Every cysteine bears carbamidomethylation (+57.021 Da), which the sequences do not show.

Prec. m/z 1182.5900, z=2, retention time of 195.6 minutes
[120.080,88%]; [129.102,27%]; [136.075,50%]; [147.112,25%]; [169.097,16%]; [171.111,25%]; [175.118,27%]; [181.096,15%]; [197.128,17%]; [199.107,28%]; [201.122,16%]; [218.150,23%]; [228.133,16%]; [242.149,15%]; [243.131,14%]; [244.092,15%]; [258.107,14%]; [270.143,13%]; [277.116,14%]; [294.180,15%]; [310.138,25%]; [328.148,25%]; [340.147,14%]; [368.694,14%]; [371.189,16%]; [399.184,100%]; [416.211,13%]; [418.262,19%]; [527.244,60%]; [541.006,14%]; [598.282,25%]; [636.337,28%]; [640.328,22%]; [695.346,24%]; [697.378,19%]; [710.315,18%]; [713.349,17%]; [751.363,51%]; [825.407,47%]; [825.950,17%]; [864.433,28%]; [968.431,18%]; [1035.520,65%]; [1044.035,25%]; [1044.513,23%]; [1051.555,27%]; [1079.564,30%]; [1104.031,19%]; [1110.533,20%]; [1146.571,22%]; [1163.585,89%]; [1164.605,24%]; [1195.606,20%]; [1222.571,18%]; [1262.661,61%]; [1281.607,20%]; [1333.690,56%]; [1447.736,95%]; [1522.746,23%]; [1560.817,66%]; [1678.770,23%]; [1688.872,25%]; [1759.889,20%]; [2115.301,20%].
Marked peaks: 147.112 is y1 | 218.150 is y2 | 418.262 is y4 | 636.337 is y6 | 751.363 is y7 | 864.433 is y8 | 1163.585 is y11 | 1262.661 is y12 | 1333.690 is y13 | 1447.736 is y14 | 1560.817 is y15 | 1688.872 is y16 | 1759.889 is y17 | 1044.035 is y20++ | 1079.564 is y21++ | 129.102 is y1-H2O | 201.122 is y2-NH3 | 1146.571 is y11-NH3 | 1035.520 is y20-NH3++ | 169.097 is internal AP | 171.111 is internal AV | 181.096 is internal PT-H2O | 199.107 is internal PT | 228.133 is internal LN | 242.149 is internal QL | 270.143 is internal APT | 310.138 is internal PTE-H2O | 328.148 is internal PTE | 399.184 is internal APTE | 527.244 is internal PTEAQ | 640.328 is internal PTEAQL | 136.075 is imm. Y
Proposed sequence: [Carbamyl]-YAPTEAQLNAVDALIDSMSLAK (99%)
Modified residues: carbamylation on the N-terminus
Theoretical neutral mass: 2363.1679 Da
Share of listed intensity explained: 63%
Backbone bonds with an ion: 15 of 21
From protein: X-ray repair cross-complementing protein 5 (XRCC5, P13010)
Location: 444-465
Protein's organism: Homo sapiens
Neutral mass: 2363.165 Da

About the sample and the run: The sample was prepared from Homo sapiens. Recorded for this sample: run type: fraction series; strain: HEK293; material: cells; dose: 1 mg peptide; fraction: 01. Digestion protease: trypsin. The experiment used HCD for fragmentation.